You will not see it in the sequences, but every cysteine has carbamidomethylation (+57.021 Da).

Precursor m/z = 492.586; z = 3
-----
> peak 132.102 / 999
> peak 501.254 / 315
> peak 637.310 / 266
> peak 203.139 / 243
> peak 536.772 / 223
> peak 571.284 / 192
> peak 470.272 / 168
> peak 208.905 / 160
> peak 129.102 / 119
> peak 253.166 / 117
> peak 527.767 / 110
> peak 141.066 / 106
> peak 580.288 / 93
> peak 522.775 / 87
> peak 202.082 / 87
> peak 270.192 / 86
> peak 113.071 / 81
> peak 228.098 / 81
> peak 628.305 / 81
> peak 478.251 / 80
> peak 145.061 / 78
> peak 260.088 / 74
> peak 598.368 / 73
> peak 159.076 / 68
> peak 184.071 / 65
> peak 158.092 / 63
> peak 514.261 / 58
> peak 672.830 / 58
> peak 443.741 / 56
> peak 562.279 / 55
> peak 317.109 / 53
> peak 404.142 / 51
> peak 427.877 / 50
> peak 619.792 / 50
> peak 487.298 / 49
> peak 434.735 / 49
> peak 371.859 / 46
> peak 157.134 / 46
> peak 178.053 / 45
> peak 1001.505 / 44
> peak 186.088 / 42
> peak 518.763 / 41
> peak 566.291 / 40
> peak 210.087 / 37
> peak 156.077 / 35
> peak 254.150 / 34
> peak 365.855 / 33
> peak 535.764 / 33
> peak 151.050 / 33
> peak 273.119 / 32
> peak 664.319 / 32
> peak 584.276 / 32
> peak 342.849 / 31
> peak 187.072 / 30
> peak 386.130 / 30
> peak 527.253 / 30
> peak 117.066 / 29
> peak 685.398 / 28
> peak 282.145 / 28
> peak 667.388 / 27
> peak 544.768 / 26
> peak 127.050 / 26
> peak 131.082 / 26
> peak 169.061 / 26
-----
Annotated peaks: 117.066 (int SG-CO) | 127.050 (int SG-H2O) | 131.082 (int AS-CO) | 132.102 (y1) | 141.066 (int AS-H2O) | 145.061 (int SG) | 158.092 (int NA-CO) | 159.076 (int AS) | 184.071 (int SN-H2O) | 186.088 (int NA) | 187.072 (int DA) | 202.082 (int SN) | 203.139 (y2) | 253.166 (b2-NH3) | 260.088 (int SGD) | 270.192 (b2) | 273.119 (int ASN) | 317.109 (int GSGD) | 434.735 (b9-H2O^2) | 443.741 (b9^2) | 470.272 (b4) | 501.254 (b10^2) | 527.767 (b11-H2O^2) | 536.772 (b11^2) | 571.284 (b12-H2O^2) | 580.288 (b12^2) | 598.368 (b5) | 628.305 (b13-H2O^2) | 637.310 (b13^2) | 664.319 (b14-NH3^2) | 667.388 (b6-H2O) | 672.830 (b14^2) | 685.398 (b6) | 1001.505 (b10)
Best hit: IRAEKSGSGDASNAL
Match confidence: secure
Mods: none | Molecular formula: C59H102N20O24 | Calculated monoisotopic mass: 1474.7376 Da | Explained intensity: 72% | Backbone bonds with an ion: 10 of 14 | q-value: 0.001 | Observed mass: 1474.736 Da

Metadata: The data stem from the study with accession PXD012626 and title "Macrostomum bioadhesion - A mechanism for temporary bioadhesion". Material from Macrostomum lignano was analysed. The sample: strain: DV1; material: adhesive footprints. Enzyme used for proteolysis: chymotrypsin. Acquisition: HCD on Q Exactive.